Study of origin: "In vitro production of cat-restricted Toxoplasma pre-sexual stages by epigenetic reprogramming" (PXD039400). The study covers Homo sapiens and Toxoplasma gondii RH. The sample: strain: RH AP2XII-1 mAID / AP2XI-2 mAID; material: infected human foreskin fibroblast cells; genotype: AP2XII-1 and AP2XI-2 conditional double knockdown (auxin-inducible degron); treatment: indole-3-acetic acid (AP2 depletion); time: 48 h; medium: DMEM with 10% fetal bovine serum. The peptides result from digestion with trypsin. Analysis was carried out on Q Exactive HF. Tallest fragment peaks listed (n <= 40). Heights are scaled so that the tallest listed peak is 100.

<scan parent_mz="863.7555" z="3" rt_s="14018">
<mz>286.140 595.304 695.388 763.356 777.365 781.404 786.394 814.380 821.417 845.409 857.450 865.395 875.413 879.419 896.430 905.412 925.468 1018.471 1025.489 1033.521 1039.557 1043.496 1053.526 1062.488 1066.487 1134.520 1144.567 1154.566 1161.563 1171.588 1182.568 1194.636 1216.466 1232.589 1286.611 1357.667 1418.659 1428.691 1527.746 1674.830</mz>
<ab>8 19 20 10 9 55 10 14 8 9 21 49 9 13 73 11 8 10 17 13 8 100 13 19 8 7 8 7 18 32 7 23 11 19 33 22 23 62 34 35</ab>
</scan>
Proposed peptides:
  GEVLDYHTFVAADKFDSVFIC(cam)R | 99%
Elemental formula: C118H173N29O35S | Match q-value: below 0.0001
Annotation:
ion	m/z
b(3)	286.140
y(4)	595.304
y(6)	781.404
b(7)	814.380
y(7)	896.430
y(8)-H2O	1025.489
y(8)	1043.496
b(9)	1062.488
y(9)-NH3	1154.566
b(10)	1161.563
y(9)	1171.588
b(11)	1232.589
y(10)	1286.611
y(11)	1357.667
b(13)	1418.659
y(12)	1428.691
y(13)	1527.746
y(14)	1674.830